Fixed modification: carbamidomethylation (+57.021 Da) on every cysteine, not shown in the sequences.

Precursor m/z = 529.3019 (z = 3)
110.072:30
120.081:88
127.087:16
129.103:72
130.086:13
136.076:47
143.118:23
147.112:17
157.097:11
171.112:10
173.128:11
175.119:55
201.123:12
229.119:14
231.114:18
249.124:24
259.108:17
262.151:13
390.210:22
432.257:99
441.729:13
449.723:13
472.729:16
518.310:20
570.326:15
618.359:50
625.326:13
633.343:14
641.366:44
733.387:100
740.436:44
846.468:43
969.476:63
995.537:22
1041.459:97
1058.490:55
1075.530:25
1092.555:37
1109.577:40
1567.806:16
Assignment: GIKVDQVLDSVGISR, probability 0.99
PTMs: none
Molecular formula: C68H120N20O23
Calculated monoisotopic mass: 1584.8835 Da
Precursor error: +0.2 ppm
Explained intensity: 36%
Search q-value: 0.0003
Measured neutral mass: 1584.884 Da
Residues the ladder does not order: G1-I2, K3-Q6, S10-V11, G12-I13
Ion assignments: 175.119 -> y1; 262.151 -> y2; 432.257 -> y4; 618.359 -> y6; 733.387 -> y7; 846.468 -> y8; 171.112 -> b2; 641.366 -> b6; 740.436 -> b7; 143.118 -> a2

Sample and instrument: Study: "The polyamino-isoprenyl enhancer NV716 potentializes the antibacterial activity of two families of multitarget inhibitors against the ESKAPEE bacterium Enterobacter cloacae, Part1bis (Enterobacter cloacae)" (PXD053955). Organism: Enterobacter cloacae. Recorded for this sample: strain: ATCC 23355; material: cell lysate; extract: streptavidin enrichment of click-labelled proteins. The peptides result from digestion with trypsin. Mass spectrometer used: Q Exactive Plus. Where isotope peaks gave a fragment's charge, it was converted to its singly charged m/z.